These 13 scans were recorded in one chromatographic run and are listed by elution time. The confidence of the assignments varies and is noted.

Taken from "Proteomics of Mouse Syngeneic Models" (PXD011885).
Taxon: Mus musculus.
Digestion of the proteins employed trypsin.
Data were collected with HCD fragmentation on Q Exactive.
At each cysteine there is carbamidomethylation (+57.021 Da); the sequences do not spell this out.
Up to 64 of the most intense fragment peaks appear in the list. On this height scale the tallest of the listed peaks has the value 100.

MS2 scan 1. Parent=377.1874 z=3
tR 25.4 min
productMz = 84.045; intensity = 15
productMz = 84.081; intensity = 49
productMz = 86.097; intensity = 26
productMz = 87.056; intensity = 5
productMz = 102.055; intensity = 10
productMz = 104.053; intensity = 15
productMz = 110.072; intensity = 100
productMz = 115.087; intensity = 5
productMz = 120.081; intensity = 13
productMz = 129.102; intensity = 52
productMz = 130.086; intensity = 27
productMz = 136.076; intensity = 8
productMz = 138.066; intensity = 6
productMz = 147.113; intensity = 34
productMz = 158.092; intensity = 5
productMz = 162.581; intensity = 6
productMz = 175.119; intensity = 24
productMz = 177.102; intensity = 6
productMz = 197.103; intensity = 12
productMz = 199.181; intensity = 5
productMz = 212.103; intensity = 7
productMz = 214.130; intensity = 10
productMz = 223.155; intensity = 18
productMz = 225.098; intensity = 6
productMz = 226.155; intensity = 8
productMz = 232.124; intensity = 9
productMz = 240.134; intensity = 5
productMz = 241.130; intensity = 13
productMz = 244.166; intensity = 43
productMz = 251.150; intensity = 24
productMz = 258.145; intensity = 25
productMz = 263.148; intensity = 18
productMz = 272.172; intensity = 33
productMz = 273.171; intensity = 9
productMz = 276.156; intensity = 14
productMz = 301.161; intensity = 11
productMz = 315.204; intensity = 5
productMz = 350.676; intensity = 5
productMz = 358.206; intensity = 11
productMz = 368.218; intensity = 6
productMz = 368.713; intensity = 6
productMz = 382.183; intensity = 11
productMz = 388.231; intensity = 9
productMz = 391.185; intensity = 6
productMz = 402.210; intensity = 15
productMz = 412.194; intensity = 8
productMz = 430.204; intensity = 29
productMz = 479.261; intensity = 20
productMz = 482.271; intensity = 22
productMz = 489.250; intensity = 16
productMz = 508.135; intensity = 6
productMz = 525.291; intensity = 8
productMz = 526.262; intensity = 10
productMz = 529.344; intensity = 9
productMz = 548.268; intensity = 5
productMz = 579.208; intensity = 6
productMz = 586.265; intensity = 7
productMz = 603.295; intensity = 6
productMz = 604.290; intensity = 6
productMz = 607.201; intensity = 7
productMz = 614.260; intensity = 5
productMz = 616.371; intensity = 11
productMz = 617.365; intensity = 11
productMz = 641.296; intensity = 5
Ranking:
1. GRSEPNMNPK (prob. 99%)
Protein: Myoferlin (Myof, Q69ZN7)
Fragment ions:
147.11,y1+
244.17,y2+
358.21,y3+
489.25,y4+
603.30,y5+
350.68,y6++
214.13,b2+
301.16,b3+
430.20,b4+
641.30,b6+
129.10,y1-H2O+
130.09,y1-NH3+
226.16,y2-H2O+
586.27,y5-NH3+
197.10,b2-NH3+
412.19,b4-H2O+
273.17,a3+
402.21,a4+
84.05,Imm-E-H2O
84.08,Imm-K-NH3
87.06,Imm-N
102.06,Imm-E
104.05,Imm-M

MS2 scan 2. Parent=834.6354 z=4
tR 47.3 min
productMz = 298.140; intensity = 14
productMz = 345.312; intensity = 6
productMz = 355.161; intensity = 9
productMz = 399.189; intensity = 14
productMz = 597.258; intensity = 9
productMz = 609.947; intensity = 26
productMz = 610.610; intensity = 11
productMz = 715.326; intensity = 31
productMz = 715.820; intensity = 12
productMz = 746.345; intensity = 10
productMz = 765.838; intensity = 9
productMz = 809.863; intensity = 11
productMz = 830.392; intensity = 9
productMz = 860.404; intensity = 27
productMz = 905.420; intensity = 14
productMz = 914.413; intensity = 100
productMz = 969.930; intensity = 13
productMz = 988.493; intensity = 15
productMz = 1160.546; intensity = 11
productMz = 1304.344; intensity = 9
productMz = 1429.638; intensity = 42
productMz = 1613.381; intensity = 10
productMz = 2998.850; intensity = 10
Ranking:
1. VPQESKDPAEGNGAQPEATPGDGDKPEETQEK (prob. 60%)
2. something unlisted (prob. 40%)
Fragment ions:
860.40,y7+
988.49,y8+
1160.55,y10+
1429.64,y13+
715.33,y13++
765.84,y14++
914.41,y17++
609.95,y17+++
809.86,y31++++
905.42,y17-H2O++
969.93,y18-NH3++
746.35,b15-NH3++
830.39,parent-NH3++++
298.14,int. PAE
355.16,int. PQE
399.19,int. PEAT

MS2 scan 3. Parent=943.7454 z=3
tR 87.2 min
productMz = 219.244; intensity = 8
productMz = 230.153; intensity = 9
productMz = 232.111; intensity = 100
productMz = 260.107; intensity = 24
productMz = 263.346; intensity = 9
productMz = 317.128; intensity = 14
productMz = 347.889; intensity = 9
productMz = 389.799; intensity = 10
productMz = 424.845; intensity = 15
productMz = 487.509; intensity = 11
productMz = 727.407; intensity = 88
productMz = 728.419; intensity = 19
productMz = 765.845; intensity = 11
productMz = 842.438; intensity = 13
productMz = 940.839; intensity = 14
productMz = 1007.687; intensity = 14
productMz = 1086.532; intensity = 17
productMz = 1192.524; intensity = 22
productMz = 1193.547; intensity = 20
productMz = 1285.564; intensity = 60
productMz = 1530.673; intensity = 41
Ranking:
1. CVGESEVSWQHPMSEEDDPNVEIR (prob. 90%)
Protein: Platelet-derived growth factor receptor alpha (Pdgfra, P26618)
Fragment ions:
727.41,y6+
842.44,y7+
1530.67,y13+
765.85,y13++
1192.52,y20++
1285.56,y22++
260.11,b2+
317.13,b3+
232.11,a2+

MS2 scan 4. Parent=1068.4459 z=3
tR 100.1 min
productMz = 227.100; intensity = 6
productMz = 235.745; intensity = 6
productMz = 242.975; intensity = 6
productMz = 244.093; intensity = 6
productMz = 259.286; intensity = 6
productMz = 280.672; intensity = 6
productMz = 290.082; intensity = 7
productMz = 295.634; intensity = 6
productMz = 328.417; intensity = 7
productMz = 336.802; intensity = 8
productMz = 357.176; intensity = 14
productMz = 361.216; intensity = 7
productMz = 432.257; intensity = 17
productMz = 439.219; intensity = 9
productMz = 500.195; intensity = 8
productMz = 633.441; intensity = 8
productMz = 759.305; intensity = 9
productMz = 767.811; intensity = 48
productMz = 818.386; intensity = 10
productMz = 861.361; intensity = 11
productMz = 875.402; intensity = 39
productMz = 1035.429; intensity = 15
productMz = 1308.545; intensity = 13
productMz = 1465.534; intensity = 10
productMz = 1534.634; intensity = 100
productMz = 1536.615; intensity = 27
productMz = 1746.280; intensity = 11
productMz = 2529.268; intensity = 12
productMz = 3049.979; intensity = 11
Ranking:
1. QDIVYSVTCEQCWPESGECGPCEASVR (prob. 90%)
Protein: Ephrin type-A receptor 2 (Epha2, Q03145)
Fragment ions:
361.22,y3+
432.26,y4+
818.39,y7+
875.40,y8+
1035.43,y9+
1308.55,y12+
1534.63,y14+
767.81,y14++
244.09,b2+
357.18,b3+
759.31,y14-NH3++
439.22,b4-NH3+
290.08,int. CE
500.20,int. PESGE

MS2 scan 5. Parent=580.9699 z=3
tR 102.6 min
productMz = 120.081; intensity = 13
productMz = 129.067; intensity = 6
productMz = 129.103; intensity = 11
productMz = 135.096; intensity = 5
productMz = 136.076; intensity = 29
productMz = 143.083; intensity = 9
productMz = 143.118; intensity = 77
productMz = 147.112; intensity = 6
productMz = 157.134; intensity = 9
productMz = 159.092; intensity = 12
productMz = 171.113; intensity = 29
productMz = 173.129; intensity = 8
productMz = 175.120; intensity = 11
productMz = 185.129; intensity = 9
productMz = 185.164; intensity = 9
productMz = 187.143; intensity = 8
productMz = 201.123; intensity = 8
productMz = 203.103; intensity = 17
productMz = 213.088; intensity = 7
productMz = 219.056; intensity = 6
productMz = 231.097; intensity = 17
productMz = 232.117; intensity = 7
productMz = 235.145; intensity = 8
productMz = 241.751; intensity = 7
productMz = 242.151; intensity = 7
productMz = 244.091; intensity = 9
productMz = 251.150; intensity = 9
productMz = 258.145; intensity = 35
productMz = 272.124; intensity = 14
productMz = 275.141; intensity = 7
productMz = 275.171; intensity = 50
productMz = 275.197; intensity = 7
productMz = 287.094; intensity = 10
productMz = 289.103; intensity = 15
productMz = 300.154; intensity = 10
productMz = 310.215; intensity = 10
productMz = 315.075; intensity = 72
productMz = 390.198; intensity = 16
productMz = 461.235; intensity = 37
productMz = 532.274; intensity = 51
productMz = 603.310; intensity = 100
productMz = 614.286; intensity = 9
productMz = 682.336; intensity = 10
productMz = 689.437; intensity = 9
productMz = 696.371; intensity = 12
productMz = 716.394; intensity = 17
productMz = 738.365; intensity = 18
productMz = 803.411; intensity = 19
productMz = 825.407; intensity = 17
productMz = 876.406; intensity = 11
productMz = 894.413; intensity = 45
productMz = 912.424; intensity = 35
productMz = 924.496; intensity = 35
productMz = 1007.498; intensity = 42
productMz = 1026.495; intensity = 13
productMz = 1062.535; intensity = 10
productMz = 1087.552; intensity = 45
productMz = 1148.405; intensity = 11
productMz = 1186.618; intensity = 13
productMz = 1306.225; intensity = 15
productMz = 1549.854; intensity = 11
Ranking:
1. TEWAHLSSLLAAADQK (prob. 99%)
Protein: Nesprin-2 (Syne2, Q6ZWQ0)
Fragment ions:
147.11,y1+
275.17,y2+
390.20,y3+
461.24,y4+
532.27,y5+
603.31,y6+
716.39,y7+
231.10,b2+
912.42,b8+
129.10,y1-H2O+
258.15,y2-NH3+
213.09,b2-H2O+
894.41,b8-H2O+
1007.50,b9-H2O+
203.10,a2+
143.08,int. AA
157.13,int. LA-CO
173.13,int. LS-CO
185.13,int. LA
201.12,int. LS
244.09,int. DQ
251.15,int. HL
159.09,Imm-W
Probably mixed in: GLEAALVYVENAHVAGK, charge 3, m/z 580.98; its peaks: b2+ 171.11, b3+ 300.15, y9+ 924.50, y10+ 1087.55, y11+ 1186.62

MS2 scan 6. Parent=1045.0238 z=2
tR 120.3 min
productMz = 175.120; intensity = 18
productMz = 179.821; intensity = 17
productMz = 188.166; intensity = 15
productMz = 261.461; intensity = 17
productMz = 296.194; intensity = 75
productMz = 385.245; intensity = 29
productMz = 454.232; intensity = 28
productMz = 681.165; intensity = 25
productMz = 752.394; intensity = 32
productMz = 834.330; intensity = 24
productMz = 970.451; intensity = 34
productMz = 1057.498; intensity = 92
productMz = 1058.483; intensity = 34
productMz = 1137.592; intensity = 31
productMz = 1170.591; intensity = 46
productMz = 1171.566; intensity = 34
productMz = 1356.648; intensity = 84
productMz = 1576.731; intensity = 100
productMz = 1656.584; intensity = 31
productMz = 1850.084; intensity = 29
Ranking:
1. VTIAQGYDALSSMANISGYK (prob. 90%)
Protein: NAD(P) transhydrogenase, mitochondrial (Nnt, Q61941)
Fragment ions:
454.23,y4+
752.39,y7+
1057.50,y10+
1170.59,y11+
1356.65,y13+
1576.73,y15+
385.25,b4+
296.19,b3-H2O+

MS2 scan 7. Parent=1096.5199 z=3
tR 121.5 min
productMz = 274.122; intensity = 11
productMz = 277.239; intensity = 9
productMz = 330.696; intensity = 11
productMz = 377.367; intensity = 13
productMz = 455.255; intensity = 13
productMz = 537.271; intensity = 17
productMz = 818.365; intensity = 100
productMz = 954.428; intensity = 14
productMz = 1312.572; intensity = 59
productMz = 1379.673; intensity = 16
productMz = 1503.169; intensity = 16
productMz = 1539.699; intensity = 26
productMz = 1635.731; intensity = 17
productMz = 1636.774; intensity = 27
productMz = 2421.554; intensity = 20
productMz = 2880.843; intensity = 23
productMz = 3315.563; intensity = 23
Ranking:
1. LCPPVSGQAAMDIVVNPPEPGEESFEQFSR (prob. 60%)
2. something unlisted (prob. 40%)
Fragment ions:
537.27,y4+
1312.57,y11+
1635.73,y14+
818.37,y14++
274.12,b2+

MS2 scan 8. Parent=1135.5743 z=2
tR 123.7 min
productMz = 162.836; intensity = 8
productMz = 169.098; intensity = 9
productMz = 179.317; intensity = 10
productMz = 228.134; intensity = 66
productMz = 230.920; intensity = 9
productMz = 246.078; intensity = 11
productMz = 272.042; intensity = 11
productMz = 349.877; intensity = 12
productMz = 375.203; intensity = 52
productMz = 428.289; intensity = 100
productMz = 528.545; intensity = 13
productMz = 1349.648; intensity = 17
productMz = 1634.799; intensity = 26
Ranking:
1. VQFFIGDLCNQQDLYPALK isolated at M+1 (prob. 90%)
Fragment ions:
428.29,y4+
1349.65,y11+
1634.80,y14+
228.13,b2+
375.20,b3+
169.10,int. PA

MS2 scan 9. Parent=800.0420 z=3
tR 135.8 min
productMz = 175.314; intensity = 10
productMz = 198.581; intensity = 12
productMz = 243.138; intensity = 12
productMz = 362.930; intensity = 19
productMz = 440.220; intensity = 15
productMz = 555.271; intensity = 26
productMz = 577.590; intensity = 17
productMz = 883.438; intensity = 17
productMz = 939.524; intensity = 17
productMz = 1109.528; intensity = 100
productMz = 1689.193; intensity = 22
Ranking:
1. NTPIEALCENFPEEMATYLR (prob. 60%)
2. something unlisted (prob. 40%)
Fragment ions:
883.44,y7+
1109.53,y9+
555.27,b5+

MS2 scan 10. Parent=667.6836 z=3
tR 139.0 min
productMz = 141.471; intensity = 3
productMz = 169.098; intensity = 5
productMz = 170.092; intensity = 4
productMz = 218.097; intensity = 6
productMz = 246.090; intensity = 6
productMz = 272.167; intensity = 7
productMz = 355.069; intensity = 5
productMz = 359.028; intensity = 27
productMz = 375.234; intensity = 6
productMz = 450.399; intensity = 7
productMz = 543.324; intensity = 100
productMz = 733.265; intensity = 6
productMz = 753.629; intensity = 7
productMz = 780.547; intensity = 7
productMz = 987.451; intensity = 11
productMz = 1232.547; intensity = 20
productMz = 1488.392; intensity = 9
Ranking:
1. NMVDYHLIMDLIPAISR (prob. 90%)
Protein: RNA cytidine acetyltransferase (Nat10, Q8K224)
Fragment ions:
375.23,y3+
543.32,y5+
272.17,y5++
246.09,b2+
1232.55,b10+
218.10,a2+
169.10,int. PA

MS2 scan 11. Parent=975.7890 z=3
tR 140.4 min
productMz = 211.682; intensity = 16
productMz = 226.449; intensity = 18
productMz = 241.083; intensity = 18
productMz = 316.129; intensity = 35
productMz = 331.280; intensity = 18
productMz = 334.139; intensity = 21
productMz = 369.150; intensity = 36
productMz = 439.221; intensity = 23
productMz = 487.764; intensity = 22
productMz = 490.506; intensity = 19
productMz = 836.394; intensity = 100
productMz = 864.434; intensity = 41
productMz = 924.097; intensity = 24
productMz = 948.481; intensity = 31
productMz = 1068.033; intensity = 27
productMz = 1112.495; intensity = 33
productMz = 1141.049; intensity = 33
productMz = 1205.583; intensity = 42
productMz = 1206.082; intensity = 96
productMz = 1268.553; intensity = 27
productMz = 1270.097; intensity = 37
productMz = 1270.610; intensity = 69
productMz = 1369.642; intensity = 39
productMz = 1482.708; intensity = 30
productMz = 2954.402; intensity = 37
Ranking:
1. EAWEEEQEVAELLKEEFPNWYEK (prob. 90%)
Protein: Tyrosine-protein kinase BAZ1B (Baz1b, Q9Z277)
Fragment ions:
439.22,y3+
836.39,y6+
1112.50,y8+
1369.64,y10+
1482.71,y11+
1141.05,y18++
1205.58,y19++
1270.10,y20++
1068.03,y17-NH3++
369.15,b3-H2O+
316.13,int. WE
1206.08,y19++ 13C
1270.61,y20++ 13C

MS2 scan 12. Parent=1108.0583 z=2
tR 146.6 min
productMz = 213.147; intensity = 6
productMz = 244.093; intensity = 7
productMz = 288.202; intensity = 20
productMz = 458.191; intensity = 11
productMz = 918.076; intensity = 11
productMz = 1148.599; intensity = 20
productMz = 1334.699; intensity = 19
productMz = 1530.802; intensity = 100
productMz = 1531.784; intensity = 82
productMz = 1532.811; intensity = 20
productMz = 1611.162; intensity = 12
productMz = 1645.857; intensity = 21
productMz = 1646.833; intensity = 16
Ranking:
1. VDNELNPVWNEILEFDLR (prob. 90%)
Protein: Myoferlin (Myof, Q69ZN7)
Fragment ions:
288.20,y2+
1148.60,y9+
1530.80,y12+
458.19,b4+
244.09,int. NE

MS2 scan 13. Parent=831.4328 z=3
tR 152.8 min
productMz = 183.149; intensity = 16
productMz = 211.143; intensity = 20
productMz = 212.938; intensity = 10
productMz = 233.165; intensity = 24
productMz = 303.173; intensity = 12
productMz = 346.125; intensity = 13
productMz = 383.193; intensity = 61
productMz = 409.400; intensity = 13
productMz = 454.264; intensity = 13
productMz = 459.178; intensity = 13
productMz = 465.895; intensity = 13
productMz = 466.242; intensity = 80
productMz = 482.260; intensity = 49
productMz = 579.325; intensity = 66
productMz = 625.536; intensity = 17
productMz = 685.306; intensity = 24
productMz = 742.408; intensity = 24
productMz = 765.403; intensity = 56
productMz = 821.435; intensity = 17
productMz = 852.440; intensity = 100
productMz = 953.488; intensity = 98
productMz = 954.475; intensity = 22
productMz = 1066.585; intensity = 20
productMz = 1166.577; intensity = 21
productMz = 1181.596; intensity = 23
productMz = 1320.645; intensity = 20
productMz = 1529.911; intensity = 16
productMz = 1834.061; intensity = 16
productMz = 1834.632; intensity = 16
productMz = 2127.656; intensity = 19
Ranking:
1. IFPIGDVPLETEDLTSWLYQR (prob. 90%)
Protein: Acyl-CoA:lysophosphatidylglycerol acyltransferase 1 (Lpgat1, Q91YX5)
Fragment ions:
303.17,y2+
466.24,y3+
579.33,y4+
765.40,y5+
852.44,y6+
953.49,y7+
1066.59,y8+
1181.60,y9+
742.41,b7+
233.17,a2+
183.15,int. PI-CO
211.14,int. PI
346.13,int. TED
383.19,int. PIGD
482.26,int. PIGDV
685.31,int. PLETED